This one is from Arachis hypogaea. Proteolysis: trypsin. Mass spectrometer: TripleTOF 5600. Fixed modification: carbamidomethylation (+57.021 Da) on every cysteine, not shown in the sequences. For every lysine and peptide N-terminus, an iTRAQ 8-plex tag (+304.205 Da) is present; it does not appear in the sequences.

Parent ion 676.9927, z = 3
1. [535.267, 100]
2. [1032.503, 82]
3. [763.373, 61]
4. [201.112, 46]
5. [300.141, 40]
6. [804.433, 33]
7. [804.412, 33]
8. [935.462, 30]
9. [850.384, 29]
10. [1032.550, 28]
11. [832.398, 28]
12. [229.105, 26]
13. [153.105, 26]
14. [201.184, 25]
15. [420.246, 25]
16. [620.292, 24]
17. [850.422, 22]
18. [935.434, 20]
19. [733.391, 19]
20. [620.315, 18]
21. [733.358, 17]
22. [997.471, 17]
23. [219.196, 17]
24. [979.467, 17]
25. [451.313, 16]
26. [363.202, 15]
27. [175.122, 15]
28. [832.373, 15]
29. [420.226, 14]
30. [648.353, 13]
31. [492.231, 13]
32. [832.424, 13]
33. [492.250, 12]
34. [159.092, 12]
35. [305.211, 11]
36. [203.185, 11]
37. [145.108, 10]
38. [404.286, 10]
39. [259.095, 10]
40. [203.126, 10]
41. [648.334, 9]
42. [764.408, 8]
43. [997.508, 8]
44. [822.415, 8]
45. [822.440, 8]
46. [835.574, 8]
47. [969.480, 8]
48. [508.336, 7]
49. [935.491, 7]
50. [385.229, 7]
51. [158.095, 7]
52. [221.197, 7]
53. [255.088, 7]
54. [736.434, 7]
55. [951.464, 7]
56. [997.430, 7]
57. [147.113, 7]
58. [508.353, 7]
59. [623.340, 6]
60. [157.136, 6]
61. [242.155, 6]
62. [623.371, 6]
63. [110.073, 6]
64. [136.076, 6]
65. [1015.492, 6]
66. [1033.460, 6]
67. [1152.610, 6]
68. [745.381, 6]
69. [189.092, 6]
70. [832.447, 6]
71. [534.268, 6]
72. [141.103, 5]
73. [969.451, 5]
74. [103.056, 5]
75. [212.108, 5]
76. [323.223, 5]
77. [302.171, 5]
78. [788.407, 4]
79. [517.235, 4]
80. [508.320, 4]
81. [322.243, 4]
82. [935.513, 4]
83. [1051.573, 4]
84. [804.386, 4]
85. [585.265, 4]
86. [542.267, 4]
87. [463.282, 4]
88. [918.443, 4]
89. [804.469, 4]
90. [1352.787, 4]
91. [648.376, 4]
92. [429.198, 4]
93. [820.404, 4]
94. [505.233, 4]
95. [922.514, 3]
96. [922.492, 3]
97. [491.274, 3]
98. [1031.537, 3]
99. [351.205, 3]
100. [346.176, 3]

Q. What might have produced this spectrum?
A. DDLDSFPMAIQESTR
Confidence in the match: almost certain, 99%

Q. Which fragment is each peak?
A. 175.122 [y1]; 363.202 [y3]; 492.250 [y4]; 620.292 [y5]; 733.391 [y6]; 804.412 [y7]; 935.462 [y8]; 1032.503 [y9]; 420.246 [b1]; 535.267 [b2]; 648.353 [b3]; 763.373 [b4]; 850.422 [b5]; 997.471 [b6]; 158.095 [y1-NH3]; 346.176 [y3-NH3]; 918.443 [y8-NH3]; 1015.492 [y9-NH3]; 745.381 [b4-H2O]; 832.398 [b5-H2O]; 979.467 [b6-H2O]; 822.415 [a5]; 969.480 [a6]; 300.141 [PMA internal]; 305.211 [cleaved tag]

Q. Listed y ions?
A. y1, y3, y4, y5, y6, y7, y8 and y9.

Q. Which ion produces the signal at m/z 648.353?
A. You are looking at b3 at m/z 648.353, which corresponds to the first 3 residues (DDL), charge 1+.